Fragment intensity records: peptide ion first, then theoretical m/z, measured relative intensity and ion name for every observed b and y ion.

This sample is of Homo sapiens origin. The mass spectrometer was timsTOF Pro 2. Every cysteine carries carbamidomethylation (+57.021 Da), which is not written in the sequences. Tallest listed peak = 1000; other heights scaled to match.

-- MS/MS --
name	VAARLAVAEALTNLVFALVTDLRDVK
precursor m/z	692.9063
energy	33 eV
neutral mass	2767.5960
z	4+
# mass/charge	height	label
441.2638	1000	b9++
476.7823	320	b10++
582.3722	476	b6+
630.3933	612	y5+
638.8666	626	y11++
688.4008	361	y12++
697.4117	905	b14++
745.4203	551	y6+
752.4777	612	b8+
801.9643	946	y14++
945.5364	497	y8+
952.5574	755	b10+
1009.0701	564	y18++
1058.6205	524	y9+
1276.7260	224	y11+

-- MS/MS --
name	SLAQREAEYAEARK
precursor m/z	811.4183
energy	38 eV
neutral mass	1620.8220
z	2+
# mass/charge	height	label
374.2510	784	y3+
556.3202	1000	b5+
737.3940	637	y6+
1048.5059	765	b9+
1119.5430	549	b10+

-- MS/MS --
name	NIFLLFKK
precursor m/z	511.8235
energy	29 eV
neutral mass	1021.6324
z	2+
# mass/charge	height	label
228.1343	466	b2+
275.2078	288	y2+
375.2027	509	b3+
422.2762	345	y3+
488.2867	274	b4+
535.3602	302	y4+
601.3708	384	b5+
648.4443	669	y5+
748.4392	196	b6+
795.5127	1000	y6+
876.5342	171	b7+
908.5968	413	y7+